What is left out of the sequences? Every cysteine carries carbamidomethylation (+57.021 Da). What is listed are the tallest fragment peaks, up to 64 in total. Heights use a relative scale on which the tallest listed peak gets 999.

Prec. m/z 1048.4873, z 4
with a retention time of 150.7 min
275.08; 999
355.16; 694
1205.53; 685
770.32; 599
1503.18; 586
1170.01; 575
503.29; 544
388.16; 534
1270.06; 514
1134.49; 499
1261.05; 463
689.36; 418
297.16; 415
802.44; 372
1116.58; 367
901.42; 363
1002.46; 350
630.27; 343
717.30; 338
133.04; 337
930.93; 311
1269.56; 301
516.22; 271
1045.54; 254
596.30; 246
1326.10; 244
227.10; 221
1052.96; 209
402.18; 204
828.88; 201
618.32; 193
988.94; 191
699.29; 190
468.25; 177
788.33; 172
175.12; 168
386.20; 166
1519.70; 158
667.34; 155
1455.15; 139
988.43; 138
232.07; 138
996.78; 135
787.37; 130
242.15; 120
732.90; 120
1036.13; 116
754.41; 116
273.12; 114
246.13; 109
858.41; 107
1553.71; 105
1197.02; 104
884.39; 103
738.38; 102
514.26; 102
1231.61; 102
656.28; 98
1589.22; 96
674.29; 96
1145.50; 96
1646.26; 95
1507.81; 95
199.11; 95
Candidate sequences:
1) (carb)-ACLQNSAIIATPEQLQAAYEDGFHQCDAGWLADQTVR, probability 0.85
Theoretical neutral mass: 4189.9222 Da
Intensity explained: 85%
Protein's organism: Homo sapiens
Fragment annotation:
275.08; 999 [b2]
355.16; 694 [internal PEQ]
1205.53; 685 [y21++]
770.32; 599 [b7-H2O]
1503.18; 586 [y26++]
1170.01; 575 [y20++]
503.29; 544 [y4]
388.16; 534 [b3]
1270.06; 514 [y22++ iso1]
1134.49; 499 [y19++]
1261.05; 463 [y22-NH3++]
689.36; 418 [y6]
297.16; 415 [?]
802.44; 372 [y7]
1116.58; 367 [y10]
901.42; 363 [b8]
1002.46; 350 [y26+++]
630.27; 343 [b5]
717.30; 338 [b6]
133.04; 337 [immonium C(cam)]
930.93; 311 [y16++]
1269.56; 301 [y22++]
516.22; 271 [b4]
1045.54; 254 [y9]
596.30; 246 [internal PEQLQ]
1326.10; 244 [y23++]
227.10; 221 [internal PE]
1052.96; 209 [y18++]
402.18; 204 [internal CLQ]
828.88; 201 [y14++]
618.32; 193 [y5]
988.94; 191 [?]
699.29; 190 [b6-H2O]
468.25; 177 [internal PEQL]
788.33; 172 [b7]
175.12; 168 [y1]
386.20; 166 [internal NSAI]
1519.70; 158 [y13]
667.34; 155 [internal PEQLQA]
1455.15; 139 [?]
988.43; 138 [?]
232.07; 138 [?]
996.78; 135 [?]
787.37; 130 [?]
242.15; 120 [internal LQ]
732.90; 120 [?]
1036.13; 116 [y27+++]
754.41; 116 [?]
273.12; 114 [internal NSA]
246.13; 109 [?]
858.41; 107 [?]
1553.71; 105 [y27++]
1197.02; 104 [y21-NH3++]
884.39; 103 [?]
738.38; 102 [?]
514.26; 102 [?]
1231.61; 102 [y11]
656.28; 98 [?]
1589.22; 96 [y28++]
674.29; 96 [?]
1145.50; 96 [?]
1646.26; 95 [?]
1507.81; 95 [?]
199.11; 95 [internal TP]

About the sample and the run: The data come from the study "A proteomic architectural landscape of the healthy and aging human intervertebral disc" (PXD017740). The material is from Homo sapiens. Recorded for this sample: material: intervertebral disc; extract: 4M guanidine hydrochloride extract, tryptic peptides; fraction: high pH reversed-phase fraction 2. The digestion used trypsin. Spectra were recorded on Orbitrap Fusion Lumos using HCD fragmentation.